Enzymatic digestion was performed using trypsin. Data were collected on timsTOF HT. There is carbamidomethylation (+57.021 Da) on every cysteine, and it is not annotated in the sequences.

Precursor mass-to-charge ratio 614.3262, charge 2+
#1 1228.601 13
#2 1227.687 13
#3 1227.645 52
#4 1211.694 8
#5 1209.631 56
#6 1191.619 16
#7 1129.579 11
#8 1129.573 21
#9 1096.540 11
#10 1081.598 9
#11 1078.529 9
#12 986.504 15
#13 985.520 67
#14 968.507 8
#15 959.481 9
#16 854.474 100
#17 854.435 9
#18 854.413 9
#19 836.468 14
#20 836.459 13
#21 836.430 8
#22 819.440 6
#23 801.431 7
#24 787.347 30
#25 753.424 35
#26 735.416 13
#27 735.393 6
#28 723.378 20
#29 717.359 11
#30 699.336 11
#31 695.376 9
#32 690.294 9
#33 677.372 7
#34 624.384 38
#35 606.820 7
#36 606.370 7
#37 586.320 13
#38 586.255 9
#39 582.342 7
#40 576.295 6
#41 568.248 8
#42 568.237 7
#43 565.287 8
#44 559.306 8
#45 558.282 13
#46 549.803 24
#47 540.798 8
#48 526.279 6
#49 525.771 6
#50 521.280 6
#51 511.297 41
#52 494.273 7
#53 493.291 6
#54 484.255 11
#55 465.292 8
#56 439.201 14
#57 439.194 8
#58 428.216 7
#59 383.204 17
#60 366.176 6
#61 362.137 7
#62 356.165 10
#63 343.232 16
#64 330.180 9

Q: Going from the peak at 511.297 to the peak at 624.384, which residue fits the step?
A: Observed 113.087, residue mass 113.084, matched to leucine or isoleucine (L/I).

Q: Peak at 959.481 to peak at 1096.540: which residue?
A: Observed 137.059, residue mass 137.059, matched to histidine (H).

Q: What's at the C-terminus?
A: Residue: leucine or isoleucine (L/I).

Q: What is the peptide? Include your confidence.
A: ELMTEIKNHL
Confidence in the match: 99%
Other contenders: none close

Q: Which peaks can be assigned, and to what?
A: 854.474 y7 | 985.520 y8 | 1227.645 prec | 511.297 y4 | 624.384 y5 | 753.424 y6 | 549.803 y9²⁺ | 383.204 y3 | 735.416 y6-H2O | 836.459 y7-H2O | 699.336 b6-H2O | 717.359 b6 | 1096.540 b9 | 484.255 y8-H2O²⁺ | 356.165 b3-H2O | 1078.529 b9-H2O | 959.481 b8 | 586.255 b5-H2O | 540.798 y9-H2O²⁺ | 362.137 int MTE | 494.273 y4-NH3 | 493.291 y4-H2O | 366.176 y3-NH3